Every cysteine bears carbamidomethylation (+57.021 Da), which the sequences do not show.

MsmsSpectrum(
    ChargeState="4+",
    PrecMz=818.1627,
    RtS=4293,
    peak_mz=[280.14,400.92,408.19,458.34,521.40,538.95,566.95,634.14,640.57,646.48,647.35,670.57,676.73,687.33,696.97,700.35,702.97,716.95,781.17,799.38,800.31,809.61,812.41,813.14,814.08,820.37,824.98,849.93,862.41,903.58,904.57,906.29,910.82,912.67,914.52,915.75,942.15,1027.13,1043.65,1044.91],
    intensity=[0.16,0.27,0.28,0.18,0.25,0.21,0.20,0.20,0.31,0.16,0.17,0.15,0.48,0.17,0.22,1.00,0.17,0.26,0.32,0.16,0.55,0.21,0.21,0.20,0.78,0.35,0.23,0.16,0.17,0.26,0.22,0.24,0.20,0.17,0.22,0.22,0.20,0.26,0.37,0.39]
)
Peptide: RVEELGDLAQAHIQHLSEAAGEDDHFLIR [0.99]
Mods: none; Molecular formula: C141H221N43O47; Mass error: -0.2 ppm; Explained intensity: 49%; Cleavages seen: 11 of 28; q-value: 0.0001; Protein's organism: Mus musculus; Neutral mass: 3268.622 Da
Ions assigned:
  700.35 b19+++
  814.08 precursor-H2O++++
  800.31 y6
  676.73 b18+++
  1044.91 y18++
  781.17 b14++
  716.95 b13++
  906.29 b16++
  915.75 y7
  696.97 y18+++
  566.95 b15+++
  458.34 y7++
  912.67 b8
  849.93 b15++
  799.38 b7

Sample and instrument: Sample species: Mus musculus. Recorded for this sample: material: oncogene-expressing (E1A, HRas G12V) mouse embryonic fibroblasts; genotype: Rnf144b knockdown (shRNA); medium: DMEM with 10% FBS. The enzyme used for digestion was trypsin. Fragment spectra were generated by HCD and measured on Orbitrap Eclipse. Fragment masses are of low resolution, good to about 0.5 m/z.